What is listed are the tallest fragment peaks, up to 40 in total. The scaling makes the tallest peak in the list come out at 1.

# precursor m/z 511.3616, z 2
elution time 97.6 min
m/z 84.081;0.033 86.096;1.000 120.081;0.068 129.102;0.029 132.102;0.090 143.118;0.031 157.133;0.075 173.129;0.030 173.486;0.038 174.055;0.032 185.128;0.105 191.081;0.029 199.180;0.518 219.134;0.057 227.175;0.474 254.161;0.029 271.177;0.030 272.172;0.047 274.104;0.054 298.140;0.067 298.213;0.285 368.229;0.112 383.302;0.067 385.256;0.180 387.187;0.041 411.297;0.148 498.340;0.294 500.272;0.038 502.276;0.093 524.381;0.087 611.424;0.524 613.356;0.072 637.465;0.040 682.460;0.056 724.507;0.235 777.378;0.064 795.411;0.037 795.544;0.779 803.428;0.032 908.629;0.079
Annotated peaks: immonium L/I = 86.096, y1 = 132.102, internal LA-CO = 157.133, internal LA = 185.128, a2 = 199.180, b2 = 227.175, internal PR = 254.161, y2-NH3 = 271.177, b3 = 298.213, y3-NH3 = 368.229, a4 = 383.302, y3 = 385.256, b4 = 411.297, y4 = 498.340, b5 = 524.381, y5 = 611.424, b6 = 637.465, y6 = 724.507, y7 = 795.544, y8 = 908.629
Suggested sequence: ILAILIPRL
Reliability: tentative, 50%
Next best: LLAILIPRL (tentative, 50%)

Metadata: This one is from Homo sapiens. The study characterises the HLA class I immunopeptidome of an Ewing sarcoma cell line expressing HLA-A*02:01 to find presented epitopes of the tumour-associated antigen LOXHD1. Cells were analysed before and after interferon gamma exposure, and the eluted peptides were fractionated into pools before LC-MS. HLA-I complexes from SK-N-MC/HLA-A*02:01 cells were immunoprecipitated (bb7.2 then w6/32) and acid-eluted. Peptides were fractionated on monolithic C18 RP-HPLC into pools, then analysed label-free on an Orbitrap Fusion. Recorded for this sample: run type: fraction series; strain: SK-N-MC expressing HLA-A*02:01; material: cells; health: Ewing sarcoma; treatment: interferon gamma; dose: 100 IU/mL; time: 24 h; extract: HLA class I peptides (bb7.2 immunoprecipitation); fraction: 6. Prep note: protease digestion skipped. Spectra were recorded on Orbitrap Fusion using HCD fragmentation.